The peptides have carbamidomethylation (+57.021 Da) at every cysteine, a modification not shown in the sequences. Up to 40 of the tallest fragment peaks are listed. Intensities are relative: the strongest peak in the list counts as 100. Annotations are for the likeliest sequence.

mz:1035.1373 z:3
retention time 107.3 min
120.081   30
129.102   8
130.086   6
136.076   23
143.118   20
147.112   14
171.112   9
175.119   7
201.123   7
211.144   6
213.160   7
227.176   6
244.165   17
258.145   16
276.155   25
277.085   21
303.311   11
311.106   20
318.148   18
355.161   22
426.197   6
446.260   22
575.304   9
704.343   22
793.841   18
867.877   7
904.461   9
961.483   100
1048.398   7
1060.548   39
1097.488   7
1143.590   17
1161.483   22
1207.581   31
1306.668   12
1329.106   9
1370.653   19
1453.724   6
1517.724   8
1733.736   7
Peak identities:
147.112,y1
276.155,y2
446.260,y4
575.304,y5
704.343,y6
904.461,y8
961.483,y9
1060.548,y10
1207.581,y11
1370.653,y12
1517.724,y13
1329.106,y23++
171.112,b2
318.148,b3
1048.398,b9
1161.483,b10
793.841,b14++
1733.736,b15
129.102,y1-H2O
130.086,y1-NH3
258.145,y2-H2O
1143.590,y11-CH4SO
1453.724,y13-CH4SO
1097.488,b10-CH4SO
143.118,a2
201.123,internal-SI
211.144,internal-LP
277.085,internal-M(ox)E
311.106,internal-YM(ox)
355.161,internal-PEQ
426.197,internal-PEQA
120.081,imm. F
136.076,imm. Y
Candidate peptides:
1) GIM(ox)EGEYDHLPEQAFYM(ox)VGSIEEAVEK | 99%
Mods: oxidation on M3 and oxidation on M17 | Precursor error: +2.0 ppm | Matched intensity: 90% | Cleavages seen: 16 of 26 | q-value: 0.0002 | Residues the ladder does not order: G1-I2, G5-H9, P11-A14, S20-I21, A24-V25

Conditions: Peptides were produced with trypsin as the protease. Mass spectrometer used: Q Exactive HF.